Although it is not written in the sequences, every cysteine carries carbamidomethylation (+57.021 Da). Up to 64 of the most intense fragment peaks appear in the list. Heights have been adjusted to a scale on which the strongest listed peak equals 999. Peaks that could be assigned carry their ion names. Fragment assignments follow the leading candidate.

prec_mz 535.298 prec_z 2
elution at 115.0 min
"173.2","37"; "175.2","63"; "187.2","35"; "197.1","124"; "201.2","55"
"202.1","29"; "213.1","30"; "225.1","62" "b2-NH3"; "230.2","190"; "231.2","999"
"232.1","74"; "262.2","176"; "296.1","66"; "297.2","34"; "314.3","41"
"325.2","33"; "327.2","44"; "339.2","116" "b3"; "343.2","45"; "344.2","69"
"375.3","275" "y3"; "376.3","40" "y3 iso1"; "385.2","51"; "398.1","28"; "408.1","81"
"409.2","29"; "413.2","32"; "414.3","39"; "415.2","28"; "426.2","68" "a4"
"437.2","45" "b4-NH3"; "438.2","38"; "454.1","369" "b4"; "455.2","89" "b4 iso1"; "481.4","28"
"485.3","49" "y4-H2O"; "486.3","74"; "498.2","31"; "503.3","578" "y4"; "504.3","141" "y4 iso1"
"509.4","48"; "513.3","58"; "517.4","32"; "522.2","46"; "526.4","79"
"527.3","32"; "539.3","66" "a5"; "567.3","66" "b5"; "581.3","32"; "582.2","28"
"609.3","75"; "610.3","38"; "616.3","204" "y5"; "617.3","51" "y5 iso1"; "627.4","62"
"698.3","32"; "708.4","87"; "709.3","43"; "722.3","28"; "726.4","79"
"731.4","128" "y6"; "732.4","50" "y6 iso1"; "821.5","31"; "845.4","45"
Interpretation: QLPDLQDLK 99%
Modifications: none; Formula: C47H80N12O16; Bonds covered: 4 of 8; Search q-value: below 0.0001

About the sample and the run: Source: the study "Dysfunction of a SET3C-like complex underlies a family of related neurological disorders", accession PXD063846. Source organism: Mus musculus. Enzymatic digestion was performed using trypsin. The peptide ions were fragmented by HCD. Low-resolution MS/MS; allow 0.5 m/z on fragment masses.